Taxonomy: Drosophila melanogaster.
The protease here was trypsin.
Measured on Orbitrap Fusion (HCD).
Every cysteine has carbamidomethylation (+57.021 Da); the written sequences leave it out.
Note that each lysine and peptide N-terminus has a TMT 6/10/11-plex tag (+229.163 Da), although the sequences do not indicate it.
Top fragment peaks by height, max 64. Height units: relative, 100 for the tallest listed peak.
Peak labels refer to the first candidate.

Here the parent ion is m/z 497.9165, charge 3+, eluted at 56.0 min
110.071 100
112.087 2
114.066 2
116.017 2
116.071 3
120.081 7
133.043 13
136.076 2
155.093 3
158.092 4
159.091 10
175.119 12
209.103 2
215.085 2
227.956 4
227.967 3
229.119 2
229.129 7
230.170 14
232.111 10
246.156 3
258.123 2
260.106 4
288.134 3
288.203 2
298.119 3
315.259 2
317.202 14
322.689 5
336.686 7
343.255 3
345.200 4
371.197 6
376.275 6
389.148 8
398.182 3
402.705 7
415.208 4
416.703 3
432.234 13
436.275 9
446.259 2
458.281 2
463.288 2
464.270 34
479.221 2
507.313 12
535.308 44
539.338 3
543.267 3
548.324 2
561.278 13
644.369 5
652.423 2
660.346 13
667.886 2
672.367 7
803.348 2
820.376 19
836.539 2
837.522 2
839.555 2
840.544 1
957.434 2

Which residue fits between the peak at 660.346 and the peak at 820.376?
For a gap of 160.030, the match is cysteine (C) with carbamidomethylation, with residue mass 160.031.

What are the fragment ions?
175.12: y1
246.16: y2
432.23: y3
561.28: y4
660.35: y5
820.38: y6
957.43: y7
479.22: y7^2
317.20: b1
464.27: b2
535.31: b3
672.37: b4
336.69: b4^2
416.70: b5^2
158.09: y1-NH3
229.13: y2-NH3
415.21: y3-NH3
543.27: y4-H2O
803.35: y6-NH3
446.26: b2-H2O
436.28: a2
507.31: a3
644.37: a4
209.10: int(AH)
229.12: int(VE)
232.11: int(CV-CO)
258.12: int(WA)
260.11: int(CV)
389.15: int(CVE)
110.07: immonium H
112.09: immonium R-NH3
120.08: immonium F
133.04: immonium C(cam)
159.09: immonium W
230.17: tag ion

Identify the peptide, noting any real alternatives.
- SFAHCVEWAR 99%